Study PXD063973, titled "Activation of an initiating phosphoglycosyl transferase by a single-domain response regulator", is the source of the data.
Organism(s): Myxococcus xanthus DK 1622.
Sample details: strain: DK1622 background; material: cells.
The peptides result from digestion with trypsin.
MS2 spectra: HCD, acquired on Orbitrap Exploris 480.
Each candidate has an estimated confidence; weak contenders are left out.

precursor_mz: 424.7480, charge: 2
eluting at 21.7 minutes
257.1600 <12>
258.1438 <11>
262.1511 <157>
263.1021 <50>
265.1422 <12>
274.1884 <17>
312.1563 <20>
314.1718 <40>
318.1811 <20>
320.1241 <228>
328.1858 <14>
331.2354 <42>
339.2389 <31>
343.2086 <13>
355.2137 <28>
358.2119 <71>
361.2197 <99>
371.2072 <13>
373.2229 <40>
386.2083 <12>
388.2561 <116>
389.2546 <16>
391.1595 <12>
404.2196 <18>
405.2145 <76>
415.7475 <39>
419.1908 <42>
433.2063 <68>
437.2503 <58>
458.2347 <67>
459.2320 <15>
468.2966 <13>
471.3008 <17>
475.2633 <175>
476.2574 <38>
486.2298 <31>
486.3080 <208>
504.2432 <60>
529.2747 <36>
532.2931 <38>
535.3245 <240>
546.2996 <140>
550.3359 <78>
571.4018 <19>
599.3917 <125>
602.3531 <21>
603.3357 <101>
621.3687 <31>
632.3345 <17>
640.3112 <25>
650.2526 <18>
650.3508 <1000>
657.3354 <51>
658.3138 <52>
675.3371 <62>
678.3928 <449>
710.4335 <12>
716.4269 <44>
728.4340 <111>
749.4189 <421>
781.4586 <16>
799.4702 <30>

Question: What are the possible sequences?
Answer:
* VVDFGIAK (secure)

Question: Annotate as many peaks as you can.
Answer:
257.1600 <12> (?)
258.1438 <11> (?)
262.1511 <157> (?)
263.1021 <50> (?)
265.1422 <12> (?)
274.1884 <17> (?)
312.1563 <20> (?)
314.1718 <40> (b3)
318.1811 <20> (internal FGI)
320.1241 <228> (internal DFG)
328.1858 <14> (?)
331.2354 <42> (y3)
339.2389 <31> (?)
343.2086 <13> (?)
355.2137 <28> (?)
358.2119 <71> (?)
361.2197 <99> (?)
371.2072 <13> (?)
373.2229 <40> (?)
386.2083 <12> (?)
388.2561 <116> (y4)
389.2546 <16> (?)
391.1595 <12> (?)
404.2196 <18> (?)
405.2145 <76> (?)
415.7475 <39> (precursor-H2O^2+)
419.1908 <42> (internal VDFG)
433.2063 <68> (internal DFGI)
437.2503 <58> (?)
458.2347 <67> (?)
459.2320 <15> (?)
468.2966 <13> (?)
471.3008 <17> (?)
475.2633 <175> (?)
476.2574 <38> (?)
486.2298 <31> (?)
486.3080 <208> (?)
504.2432 <60> (?)
529.2747 <36> (?)
532.2931 <38> (?)
535.3245 <240> (y5)
546.2996 <140> (?)
550.3359 <78> (?)
571.4018 <19> (?)
599.3917 <125> (?)
602.3531 <21> (?)
603.3357 <101> (?)
621.3687 <31> (?)
632.3345 <17> (?)
640.3112 <25> (?)
650.2526 <18> (?)
650.3508 <1000> (y6)
657.3354 <51> (?)
658.3138 <52> (?)
675.3371 <62> (?)
678.3928 <449> (?)
710.4335 <12> (?)
716.4269 <44> (?)
728.4340 <111> (?)
749.4189 <421> (y7)
781.4586 <16> (?)
799.4702 <30> (?)
Further peaks fit a co-eluting peptide: KPFLLEANVSR (3+, m/z 425.25): 262.15 y2; 361.22 y3; 373.22 b3; 475.26 y4; 486.31 b4; 546.30 y5; 599.39 b5; 728.43 b6; 799.47 b7